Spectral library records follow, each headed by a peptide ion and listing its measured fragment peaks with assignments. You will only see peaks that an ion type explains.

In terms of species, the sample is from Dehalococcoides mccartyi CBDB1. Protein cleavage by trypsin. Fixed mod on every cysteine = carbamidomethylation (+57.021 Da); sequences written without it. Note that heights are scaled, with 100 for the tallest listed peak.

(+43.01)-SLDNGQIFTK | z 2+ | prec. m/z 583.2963
130.087  4 (y1-NH3);
201.124  17 (int(LD-CO));
226.119  18 (b2-H2O);
229.119  6 (int(LD));
230.078  2 (int(DN));
230.150  3 (y2-H2O);
248.161  22 (y2);
300.131  3 (int(NGQ));
343.161  3 (int(LDN));
359.157  4 (b3);
395.229  37 (y3);
415.158  3 (int(DNGQ));
508.314  18 (y4);
509.766  3 (y9-NH3++);
518.277  4 (y9++);
530.221  4 (b5);
636.373  5 (y5);
641.257  4 (b6-NH3);
658.282  4 (b6);
693.394  33 (y6);
771.365  5 (b7);
790.412  7 (y7-NH3);
807.438  48 (y7);
904.454  8 (y8-H2O);
905.440  28 (y8-NH3);
922.465  100 (y8);
1018.526  4 (y9-NH3);
1035.550  11 (y9)
Chance of being right: 0.85